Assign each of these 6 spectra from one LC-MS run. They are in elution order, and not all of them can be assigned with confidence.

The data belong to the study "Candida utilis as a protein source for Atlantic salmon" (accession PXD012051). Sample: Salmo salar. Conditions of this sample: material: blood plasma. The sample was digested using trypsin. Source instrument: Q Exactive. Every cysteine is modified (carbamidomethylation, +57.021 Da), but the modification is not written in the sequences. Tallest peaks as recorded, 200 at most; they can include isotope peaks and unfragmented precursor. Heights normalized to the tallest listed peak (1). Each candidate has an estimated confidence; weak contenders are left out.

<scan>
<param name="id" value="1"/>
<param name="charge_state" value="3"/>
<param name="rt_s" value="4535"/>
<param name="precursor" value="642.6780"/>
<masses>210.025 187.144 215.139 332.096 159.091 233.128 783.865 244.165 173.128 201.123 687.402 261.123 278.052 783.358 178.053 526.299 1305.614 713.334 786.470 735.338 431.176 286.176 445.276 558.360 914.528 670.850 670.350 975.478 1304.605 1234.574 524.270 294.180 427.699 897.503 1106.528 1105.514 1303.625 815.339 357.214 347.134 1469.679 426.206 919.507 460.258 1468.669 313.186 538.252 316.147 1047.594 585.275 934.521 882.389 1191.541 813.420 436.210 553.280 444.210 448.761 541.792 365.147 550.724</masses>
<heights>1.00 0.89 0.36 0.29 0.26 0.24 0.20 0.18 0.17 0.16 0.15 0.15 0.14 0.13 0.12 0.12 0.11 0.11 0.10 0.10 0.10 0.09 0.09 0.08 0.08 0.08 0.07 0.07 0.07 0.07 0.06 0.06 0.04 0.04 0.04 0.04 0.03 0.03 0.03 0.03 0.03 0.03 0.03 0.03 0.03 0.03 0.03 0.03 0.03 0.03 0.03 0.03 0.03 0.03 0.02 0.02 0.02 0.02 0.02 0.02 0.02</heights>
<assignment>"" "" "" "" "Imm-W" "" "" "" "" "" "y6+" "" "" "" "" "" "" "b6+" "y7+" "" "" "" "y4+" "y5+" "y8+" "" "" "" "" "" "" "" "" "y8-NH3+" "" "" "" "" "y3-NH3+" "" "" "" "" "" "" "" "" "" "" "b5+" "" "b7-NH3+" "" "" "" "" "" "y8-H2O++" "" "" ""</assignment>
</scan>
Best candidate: NNNKNQWLQVELAQVK (confidence 0.90)
Precursor mass error: +0.1 ppm
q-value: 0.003
From protein: ferroxidase (f5, A0A1S3NXF1)
Organism: Salmo salar

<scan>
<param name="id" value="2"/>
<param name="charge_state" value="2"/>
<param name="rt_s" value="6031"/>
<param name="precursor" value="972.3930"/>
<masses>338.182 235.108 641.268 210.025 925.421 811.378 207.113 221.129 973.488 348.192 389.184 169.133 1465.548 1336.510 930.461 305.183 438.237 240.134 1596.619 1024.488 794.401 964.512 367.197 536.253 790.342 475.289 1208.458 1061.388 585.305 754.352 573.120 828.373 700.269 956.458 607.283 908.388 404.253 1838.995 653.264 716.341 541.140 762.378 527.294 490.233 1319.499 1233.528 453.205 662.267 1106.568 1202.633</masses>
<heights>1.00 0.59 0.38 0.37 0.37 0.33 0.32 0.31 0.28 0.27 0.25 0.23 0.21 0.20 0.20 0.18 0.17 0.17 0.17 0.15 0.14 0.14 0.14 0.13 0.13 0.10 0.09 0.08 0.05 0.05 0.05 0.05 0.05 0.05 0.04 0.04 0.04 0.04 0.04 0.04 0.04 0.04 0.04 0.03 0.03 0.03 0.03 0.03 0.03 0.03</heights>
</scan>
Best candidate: not identified

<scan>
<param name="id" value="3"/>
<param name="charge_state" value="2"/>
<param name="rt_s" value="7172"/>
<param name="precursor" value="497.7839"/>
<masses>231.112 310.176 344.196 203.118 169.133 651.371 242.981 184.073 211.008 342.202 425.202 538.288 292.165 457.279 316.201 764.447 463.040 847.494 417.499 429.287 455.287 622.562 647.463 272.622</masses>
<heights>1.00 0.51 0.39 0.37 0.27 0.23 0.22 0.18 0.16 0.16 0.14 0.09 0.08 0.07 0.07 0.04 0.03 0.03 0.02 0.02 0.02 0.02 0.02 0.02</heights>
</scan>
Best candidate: unassigned

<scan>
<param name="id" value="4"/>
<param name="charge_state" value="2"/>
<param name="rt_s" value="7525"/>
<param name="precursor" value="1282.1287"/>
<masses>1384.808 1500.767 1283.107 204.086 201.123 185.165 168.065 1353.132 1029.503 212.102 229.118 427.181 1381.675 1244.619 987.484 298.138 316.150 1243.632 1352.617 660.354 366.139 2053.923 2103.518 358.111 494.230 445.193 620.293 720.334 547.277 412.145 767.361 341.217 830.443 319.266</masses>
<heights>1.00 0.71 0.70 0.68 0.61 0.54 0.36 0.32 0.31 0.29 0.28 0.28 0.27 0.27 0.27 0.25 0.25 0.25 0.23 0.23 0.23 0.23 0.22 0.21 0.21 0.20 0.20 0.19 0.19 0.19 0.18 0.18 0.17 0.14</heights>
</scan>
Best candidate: not identified

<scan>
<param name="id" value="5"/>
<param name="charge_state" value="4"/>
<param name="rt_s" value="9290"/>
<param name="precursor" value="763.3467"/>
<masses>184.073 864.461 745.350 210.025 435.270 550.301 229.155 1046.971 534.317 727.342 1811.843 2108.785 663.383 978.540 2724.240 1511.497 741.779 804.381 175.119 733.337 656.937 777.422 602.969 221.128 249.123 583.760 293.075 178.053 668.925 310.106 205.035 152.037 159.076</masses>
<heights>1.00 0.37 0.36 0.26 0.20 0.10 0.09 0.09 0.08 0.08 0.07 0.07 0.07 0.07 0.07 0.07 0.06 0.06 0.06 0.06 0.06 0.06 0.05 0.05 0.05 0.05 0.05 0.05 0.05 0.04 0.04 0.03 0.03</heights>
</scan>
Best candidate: unassigned

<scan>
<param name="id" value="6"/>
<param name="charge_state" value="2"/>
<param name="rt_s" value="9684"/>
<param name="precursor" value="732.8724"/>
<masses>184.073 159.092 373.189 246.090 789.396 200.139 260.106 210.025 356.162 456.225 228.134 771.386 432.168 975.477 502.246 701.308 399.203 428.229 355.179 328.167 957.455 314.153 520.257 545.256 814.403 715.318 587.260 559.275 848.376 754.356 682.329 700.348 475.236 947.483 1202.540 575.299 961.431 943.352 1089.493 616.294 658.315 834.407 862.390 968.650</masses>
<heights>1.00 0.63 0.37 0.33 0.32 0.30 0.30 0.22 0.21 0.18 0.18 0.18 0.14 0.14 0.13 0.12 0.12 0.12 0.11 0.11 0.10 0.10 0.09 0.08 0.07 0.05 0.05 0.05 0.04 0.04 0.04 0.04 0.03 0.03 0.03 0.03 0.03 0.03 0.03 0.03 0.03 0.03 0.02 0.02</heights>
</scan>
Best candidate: unidentified